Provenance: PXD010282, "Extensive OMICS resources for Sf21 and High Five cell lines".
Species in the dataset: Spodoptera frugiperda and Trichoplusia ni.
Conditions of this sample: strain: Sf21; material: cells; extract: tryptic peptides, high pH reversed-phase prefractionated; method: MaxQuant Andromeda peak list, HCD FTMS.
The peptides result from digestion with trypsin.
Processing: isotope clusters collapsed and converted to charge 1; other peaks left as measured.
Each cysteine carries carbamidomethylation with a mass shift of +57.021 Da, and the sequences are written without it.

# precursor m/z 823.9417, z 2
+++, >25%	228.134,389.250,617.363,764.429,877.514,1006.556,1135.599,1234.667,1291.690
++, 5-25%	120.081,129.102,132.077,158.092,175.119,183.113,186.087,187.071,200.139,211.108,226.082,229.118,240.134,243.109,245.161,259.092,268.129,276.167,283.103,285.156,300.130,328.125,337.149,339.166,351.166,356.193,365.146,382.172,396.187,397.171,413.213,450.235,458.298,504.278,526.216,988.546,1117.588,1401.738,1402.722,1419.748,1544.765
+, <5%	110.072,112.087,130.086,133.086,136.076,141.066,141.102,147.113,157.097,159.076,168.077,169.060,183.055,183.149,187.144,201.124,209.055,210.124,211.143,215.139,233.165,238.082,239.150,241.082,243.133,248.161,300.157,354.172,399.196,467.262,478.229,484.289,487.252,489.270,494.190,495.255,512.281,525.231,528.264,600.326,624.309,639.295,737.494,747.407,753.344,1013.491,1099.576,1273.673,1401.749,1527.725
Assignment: LNQGVEELFLDLTR
ID confidence: 99%
Chemical formula: C73H119N19O24
Precursor mass error: +0.8 ppm
Explained intensity: 78%
Bond coverage: 12 of 13
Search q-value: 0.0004
Neutral mass: 1645.869 Da
Explained peaks: 112.087 -> imm. R-17; 120.081 -> imm. F; 129.102 -> internal GV-28; 157.097 -> internal GV; 158.092 -> y1-17; 175.119 -> y1; 186.087 -> internal QG; 187.144 -> internal LT-28; 200.139 -> a2; 201.124 -> internal VE-28; 210.124 -> b2-18; 211.108 -> b2-17; 215.139 -> internal LT; 228.134 -> b2; 229.118 -> internal VE; 241.082 -> internal EE-18; 243.109 -> internal NQ; 243.133 -> internal EL; 259.092 -> internal EE; 276.167 -> y2; 285.156 -> internal QGV; 300.130 -> internal NQG; 339.166 -> b3-17; 356.193 -> b3; 389.250 -> y3; 396.187 -> b4-17; 399.196 -> internal NQGV; 413.213 -> b4; 484.289 -> a5; 487.252 -> y4-17; 489.270 -> internal LFLD; 495.255 -> b5-17; 504.278 -> y4; 512.281 -> b5; 617.363 -> y5; 747.407 -> y6-17; 753.344 -> b7-17; 764.429 -> y6; 877.514 -> y7; 988.546 -> y8-18; 1006.556 -> y8; 1013.491 -> b9-17; 1117.588 -> y9-18; 1135.599 -> y9; 1234.667 -> y10; 1273.673 -> y11-18; 1291.690 -> y11; 1401.738 -> y12-18; 1402.722 -> y12-17; 1419.748 -> y12